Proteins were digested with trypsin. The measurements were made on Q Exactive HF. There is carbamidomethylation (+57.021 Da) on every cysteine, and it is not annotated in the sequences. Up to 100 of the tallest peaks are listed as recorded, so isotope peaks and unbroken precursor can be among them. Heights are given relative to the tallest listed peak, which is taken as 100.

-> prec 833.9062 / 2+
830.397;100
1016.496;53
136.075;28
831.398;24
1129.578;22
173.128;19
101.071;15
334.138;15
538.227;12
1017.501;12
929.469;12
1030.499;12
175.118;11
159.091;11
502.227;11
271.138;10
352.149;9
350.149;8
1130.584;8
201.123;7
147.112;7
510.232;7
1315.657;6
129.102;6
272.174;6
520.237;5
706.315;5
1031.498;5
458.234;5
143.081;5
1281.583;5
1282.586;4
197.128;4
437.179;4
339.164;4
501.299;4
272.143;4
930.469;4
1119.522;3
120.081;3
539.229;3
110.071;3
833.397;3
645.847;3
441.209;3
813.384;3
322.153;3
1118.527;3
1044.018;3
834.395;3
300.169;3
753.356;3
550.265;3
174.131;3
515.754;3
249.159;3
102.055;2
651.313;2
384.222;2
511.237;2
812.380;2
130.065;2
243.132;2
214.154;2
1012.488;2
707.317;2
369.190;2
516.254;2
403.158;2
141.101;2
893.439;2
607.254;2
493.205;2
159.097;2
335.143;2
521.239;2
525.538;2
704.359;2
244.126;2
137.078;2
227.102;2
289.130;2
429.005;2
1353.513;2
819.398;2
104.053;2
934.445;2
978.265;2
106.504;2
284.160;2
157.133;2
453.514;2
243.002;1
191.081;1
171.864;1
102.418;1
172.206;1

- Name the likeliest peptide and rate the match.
  TSYWISVPSSTPADR (confidence 99%)

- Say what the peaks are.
  y1 (175.118) | y4 (458.234) | y8 (830.397) | y9 (929.469) | y10 (1016.496) | y11 (1129.578) | y12 (1315.657) | b3 (352.149) | b4 (538.227) | b5 (651.313) | y4-NH3 (441.209) | y8-H2O (812.380) | b3-H2O (334.138) | b7-H2O (819.398) | a4 (510.232) | internal-IS-CO (173.128) | internal-VP (197.128) | internal-IS (201.123) | internal-WI-CO (272.174) | internal-SVP (284.160) | internal-WI (300.169) | internal-YW-CO (322.153) | internal-YW (350.149) | internal-SYW (437.179) | internal-SYWI (550.265) | Y immonium (136.075) | W immonium (159.091) | Y immonium M+1 (137.078) | internal-IS-CO M+1 (174.131) | b3-H2O M+1 (335.143) | a4 M+1 (511.237) | b4 M+1 (539.229) | y8 M+1 (831.398) | y9 M+1 (930.469) | y10 M+1 (1017.501) | y11 M+1 (1130.584)

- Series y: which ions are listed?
  y1, y4, y8, y9, y10, y11 and y12.

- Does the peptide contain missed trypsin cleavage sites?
  Missed sites: 0.